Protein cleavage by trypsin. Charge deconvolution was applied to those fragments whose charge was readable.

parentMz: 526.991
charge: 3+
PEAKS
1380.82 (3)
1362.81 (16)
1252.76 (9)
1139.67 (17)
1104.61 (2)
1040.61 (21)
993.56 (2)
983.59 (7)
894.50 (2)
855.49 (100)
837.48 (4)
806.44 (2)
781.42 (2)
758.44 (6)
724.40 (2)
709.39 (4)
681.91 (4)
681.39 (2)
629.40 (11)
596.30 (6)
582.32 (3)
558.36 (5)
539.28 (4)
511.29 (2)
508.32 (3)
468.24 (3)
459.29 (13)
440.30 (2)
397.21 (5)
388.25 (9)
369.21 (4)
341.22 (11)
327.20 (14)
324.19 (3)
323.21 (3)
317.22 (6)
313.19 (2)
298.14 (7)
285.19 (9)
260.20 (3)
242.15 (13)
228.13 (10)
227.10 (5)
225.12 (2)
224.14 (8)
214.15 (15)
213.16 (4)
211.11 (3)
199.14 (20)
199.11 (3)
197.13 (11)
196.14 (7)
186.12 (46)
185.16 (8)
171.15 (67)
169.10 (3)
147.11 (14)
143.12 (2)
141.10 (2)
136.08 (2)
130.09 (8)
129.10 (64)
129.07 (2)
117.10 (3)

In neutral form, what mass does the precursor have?
By the relation M = (m/z − 1.00728) × 3, M is 1577.951 Da.

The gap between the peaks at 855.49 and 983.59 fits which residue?
Subtraction gives 128.10, which matches the residue mass of lysine (K) (128.09).

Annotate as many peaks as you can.
m/z 147.11: y1
m/z 260.20: y2
m/z 317.22: y3
m/z 388.25: y4
m/z 459.29: y5
m/z 558.36: y6
m/z 629.40: y7
m/z 758.44: y8
m/z 855.49: y9
m/z 983.59: y10
m/z 1040.61: y11
m/z 1139.67: y12
m/z 1252.76: y13
m/z 1380.82: y14
m/z 199.14: b2
m/z 327.20: b3
m/z 129.10: y1-H2O
m/z 130.09: y1-NH3
m/z 837.48: y9-H2O
m/z 1362.81: y14-H2O
m/z 681.91: y14-H2O++
m/z 171.15: a2
m/z 129.07: int. AG
m/z 185.16: int. LV-CO
m/z 186.12: int. GK
m/z 199.11: int. PE-CO
m/z 213.16: int. LV
m/z 214.15: int. QL-CO
m/z 227.10: int. PE
m/z 228.13: int. VQ
m/z 242.15: int. QL
m/z 285.19: int. VGK
m/z 298.14: int. PEA
m/z 313.19: int. AVAA
m/z 341.22: int. VQL
m/z 397.21: int. PEAV
m/z 468.24: int. PEAVA
m/z 539.28: int. PEAVAA

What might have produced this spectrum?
{"VVQLVGKPEAVAAGIK": "very strong, 99%"}

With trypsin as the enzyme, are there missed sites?
No site was missed.

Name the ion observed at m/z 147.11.
It is y1 at m/z 147.11: the last residue (K), charge 1+.